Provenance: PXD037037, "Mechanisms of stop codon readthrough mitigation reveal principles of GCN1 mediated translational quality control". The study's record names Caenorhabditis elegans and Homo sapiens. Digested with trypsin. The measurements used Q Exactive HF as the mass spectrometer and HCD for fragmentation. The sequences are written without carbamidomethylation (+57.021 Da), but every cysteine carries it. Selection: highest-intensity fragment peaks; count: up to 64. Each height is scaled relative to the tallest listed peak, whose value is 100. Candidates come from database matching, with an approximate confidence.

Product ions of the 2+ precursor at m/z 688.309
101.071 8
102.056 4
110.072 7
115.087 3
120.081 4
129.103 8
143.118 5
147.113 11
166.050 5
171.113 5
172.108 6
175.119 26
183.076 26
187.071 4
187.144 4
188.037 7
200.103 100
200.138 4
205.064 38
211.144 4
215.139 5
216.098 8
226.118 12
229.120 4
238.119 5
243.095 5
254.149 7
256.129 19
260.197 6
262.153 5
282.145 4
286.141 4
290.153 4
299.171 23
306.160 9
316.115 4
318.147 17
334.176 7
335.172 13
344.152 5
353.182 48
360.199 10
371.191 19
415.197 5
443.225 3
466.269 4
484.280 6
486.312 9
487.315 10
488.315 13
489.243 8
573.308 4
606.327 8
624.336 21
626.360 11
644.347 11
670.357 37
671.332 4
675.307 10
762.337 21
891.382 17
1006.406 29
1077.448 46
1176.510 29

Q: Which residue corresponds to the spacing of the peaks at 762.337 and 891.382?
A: The gap comes to 129.045. The residue that fits is glutamate (E), residue mass 129.043.

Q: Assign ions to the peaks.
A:
y1 +R 175.119
y3 +GQ 360.199
y4 +E 489.243
y6 +GE 675.307
y7 +S 762.337
y8 +E 891.382
y9 +D 1006.406
y10 +A 1077.448
y11 +V 1176.510
b2 +AQ 200.103
b3 +V 299.171
b2-NH3 183.076
b3-NH3 282.145
b4-NH3 353.182
a2 172.108
internal VA-CO 143.118
internal VA 171.113
internal AD 187.071
internal VAD 286.141
internal ADE 316.115
imm. Q 101.071
imm. E 102.056

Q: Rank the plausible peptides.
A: AQVADESGEEGQR, probability 0.99

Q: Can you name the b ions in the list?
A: b2 and b3.